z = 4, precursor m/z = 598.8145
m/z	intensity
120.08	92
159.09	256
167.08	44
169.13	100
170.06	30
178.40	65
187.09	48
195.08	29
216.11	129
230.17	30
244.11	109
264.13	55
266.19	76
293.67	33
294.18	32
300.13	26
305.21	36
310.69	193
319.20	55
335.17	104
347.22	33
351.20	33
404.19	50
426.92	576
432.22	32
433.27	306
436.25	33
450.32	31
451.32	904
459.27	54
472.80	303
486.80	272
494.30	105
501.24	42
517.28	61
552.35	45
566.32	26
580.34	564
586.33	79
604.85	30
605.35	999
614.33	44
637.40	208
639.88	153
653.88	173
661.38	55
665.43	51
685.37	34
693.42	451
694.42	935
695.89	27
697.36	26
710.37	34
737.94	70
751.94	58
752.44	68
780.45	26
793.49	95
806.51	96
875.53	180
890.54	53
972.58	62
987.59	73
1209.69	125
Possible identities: {"[TMTpro]-QFLIS[Phospho]PPAS[Phospho]PPVGWK[TMTpro]": 0.99}
Modified residues: a TMTpro tag on the N-terminus, phosphorylation on S5, phosphorylation on S9 and a TMTpro tag on K15; Elemental formula: C95[13C]14H170N20[15N]4O31P2; Error: -0.1 ppm; Explained intensity: 56%; Bond coverage: 11 of 14
Labelled peaks: immonium F (120.08), immonium W (159.09), internal-GW-CO (216.11), internal-GW (244.11), internal-PPV (294.18), cleaved tag (305.21), y2-NH3(2+) (310.69), y2(2+) (319.20), internal-PPVG (351.20), b1 (433.27), y1 (451.32), y6(2+) (494.30), a2 (552.35), b2 (580.34), y2 (637.40), y10-H3PO4(2+) (661.38), a3 (665.43), b3 (693.42), y3 (694.42), y10(2+) (710.37), y4 (793.49), b4 (806.51), b5-H3PO4 (875.53), y5 (890.54), b6-H3PO4 (972.58), y6 (987.59)

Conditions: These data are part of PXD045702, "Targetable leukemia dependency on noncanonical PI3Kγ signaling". Sample origin: Homo sapiens. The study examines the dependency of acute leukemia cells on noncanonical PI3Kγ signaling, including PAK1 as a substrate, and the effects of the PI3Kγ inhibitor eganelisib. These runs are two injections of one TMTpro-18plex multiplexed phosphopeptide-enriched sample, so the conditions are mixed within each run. Conditions of this sample: extract: phosphopeptide enrichment (Fe-NTA). The proteins were cleaved with trypsin. Data were collected with HCD fragmentation on Orbitrap Fusion Lumos.